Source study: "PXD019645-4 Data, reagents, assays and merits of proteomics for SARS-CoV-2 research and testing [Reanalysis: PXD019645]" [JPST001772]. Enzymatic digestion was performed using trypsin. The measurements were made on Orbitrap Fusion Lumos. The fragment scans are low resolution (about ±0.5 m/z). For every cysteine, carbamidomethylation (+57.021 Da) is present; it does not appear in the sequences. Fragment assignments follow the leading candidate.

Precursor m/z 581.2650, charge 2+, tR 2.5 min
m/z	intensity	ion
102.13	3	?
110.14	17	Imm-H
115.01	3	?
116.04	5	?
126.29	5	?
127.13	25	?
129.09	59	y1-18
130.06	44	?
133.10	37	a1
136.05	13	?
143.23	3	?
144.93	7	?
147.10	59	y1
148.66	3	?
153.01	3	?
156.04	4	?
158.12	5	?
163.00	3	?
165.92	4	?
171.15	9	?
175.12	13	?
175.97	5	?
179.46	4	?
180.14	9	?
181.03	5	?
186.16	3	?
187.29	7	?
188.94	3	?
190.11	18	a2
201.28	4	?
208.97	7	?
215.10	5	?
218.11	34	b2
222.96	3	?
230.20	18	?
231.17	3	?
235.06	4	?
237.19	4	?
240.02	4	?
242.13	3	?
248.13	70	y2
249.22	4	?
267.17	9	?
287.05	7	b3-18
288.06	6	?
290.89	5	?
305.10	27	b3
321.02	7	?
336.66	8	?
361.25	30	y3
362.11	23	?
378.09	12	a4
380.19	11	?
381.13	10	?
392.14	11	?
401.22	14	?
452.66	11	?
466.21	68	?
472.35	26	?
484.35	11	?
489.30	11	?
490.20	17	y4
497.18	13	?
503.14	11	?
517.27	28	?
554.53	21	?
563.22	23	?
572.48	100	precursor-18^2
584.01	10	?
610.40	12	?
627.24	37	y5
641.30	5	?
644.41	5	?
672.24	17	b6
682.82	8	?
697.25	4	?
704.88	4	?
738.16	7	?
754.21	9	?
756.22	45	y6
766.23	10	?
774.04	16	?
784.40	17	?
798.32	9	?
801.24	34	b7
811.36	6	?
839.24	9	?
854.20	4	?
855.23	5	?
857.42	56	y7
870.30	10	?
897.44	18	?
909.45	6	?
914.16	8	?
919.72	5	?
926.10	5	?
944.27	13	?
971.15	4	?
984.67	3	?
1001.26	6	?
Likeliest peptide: CGSTEHEITK, probability 99%
PTMs: only the fixed ones
Monoisotopic mass: 1160.5132 Da
Error: +1.9 ppm
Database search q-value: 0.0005
Order not fixed by the main ion series: C1-G2